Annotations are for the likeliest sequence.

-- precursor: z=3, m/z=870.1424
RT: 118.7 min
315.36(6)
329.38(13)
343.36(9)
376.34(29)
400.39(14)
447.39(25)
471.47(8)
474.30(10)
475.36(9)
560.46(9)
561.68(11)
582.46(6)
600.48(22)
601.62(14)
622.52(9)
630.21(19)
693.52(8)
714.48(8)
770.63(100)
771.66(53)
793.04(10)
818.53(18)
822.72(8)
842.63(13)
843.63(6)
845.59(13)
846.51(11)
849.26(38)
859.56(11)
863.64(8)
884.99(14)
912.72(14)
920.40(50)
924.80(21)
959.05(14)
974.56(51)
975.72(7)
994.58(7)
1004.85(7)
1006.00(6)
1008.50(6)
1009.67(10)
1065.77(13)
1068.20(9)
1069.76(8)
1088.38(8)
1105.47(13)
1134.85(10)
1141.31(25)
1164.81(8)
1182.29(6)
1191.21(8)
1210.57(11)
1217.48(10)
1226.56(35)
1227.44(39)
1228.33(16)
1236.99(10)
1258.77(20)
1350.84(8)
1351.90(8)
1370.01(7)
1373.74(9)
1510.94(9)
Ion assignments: no assignments
Best candidate: no reliable match

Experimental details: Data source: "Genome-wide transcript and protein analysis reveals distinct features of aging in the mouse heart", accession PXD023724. Material from Mus musculus was analysed. Whole hearts lysed in SDS buffer, reduced/alkylated, methanol/chloroform precipitated, Lys-C/trypsin digested, TMT 10-plex labelled, basic reversed-phase fractionated into 24 fractions, LC-MS/MS on Orbitrap Fusion. The sample: strain: Diversity Outbred; material: heart; mixed in run: 10 mice of ages 6, 12 and 18 months, both sexes. Proteolysis: trypsin. The fragmentation method was CID, and the measurements were made on Orbitrap Fusion. Fragment tolerance: 0.5 m/z.